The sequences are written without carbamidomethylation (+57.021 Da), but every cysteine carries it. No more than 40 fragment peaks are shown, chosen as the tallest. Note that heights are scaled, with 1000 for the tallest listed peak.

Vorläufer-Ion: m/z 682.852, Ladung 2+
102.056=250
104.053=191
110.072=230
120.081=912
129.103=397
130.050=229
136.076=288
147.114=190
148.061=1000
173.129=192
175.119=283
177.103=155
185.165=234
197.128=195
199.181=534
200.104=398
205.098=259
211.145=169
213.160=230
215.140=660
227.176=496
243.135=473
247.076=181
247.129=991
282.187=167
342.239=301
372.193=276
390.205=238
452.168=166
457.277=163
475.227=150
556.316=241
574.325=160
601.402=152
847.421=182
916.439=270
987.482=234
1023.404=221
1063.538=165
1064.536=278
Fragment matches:
ion	m/z
y1 +E	148.061
y2 +V	247.129
b2 +EI	243.135
b3 +F	390.205
b5 +LA	574.325
b8 +SDA	847.421
y1-H2O	130.050
b3-H2O	372.193
b5-H2O	556.316
b9-H2O	916.439
b10-H2O	987.482
a1	102.056
a2	215.140
int. LV-CO	185.165
int. LV	213.160
immonium F	120.081
Proposed sequence: EIFLASDASALVE (99%)
PTMs: none | Chemical formula: C61H97N13O22 | Intensity explained: 53% | Cleavages seen: 6 of 12 | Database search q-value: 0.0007 | Protein: glutamine--fructose-6-phosphate transaminase (isomerizing) (AXG93_1587s1310, A0A176WP27) | Protein positions: 256-268 | Organism: Marchantia polymorpha | Measured neutral mass: 1363.689 Da | Stretches of unproven order: E1-I2, L4-A5, S6-A8, S9-L11

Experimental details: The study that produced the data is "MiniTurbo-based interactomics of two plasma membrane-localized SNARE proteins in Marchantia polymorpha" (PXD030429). The sample was prepared from Marchantia polymorpha. Proteins were proteolysed with trypsin. Instrument: Q Exactive; fragmentation: HCD.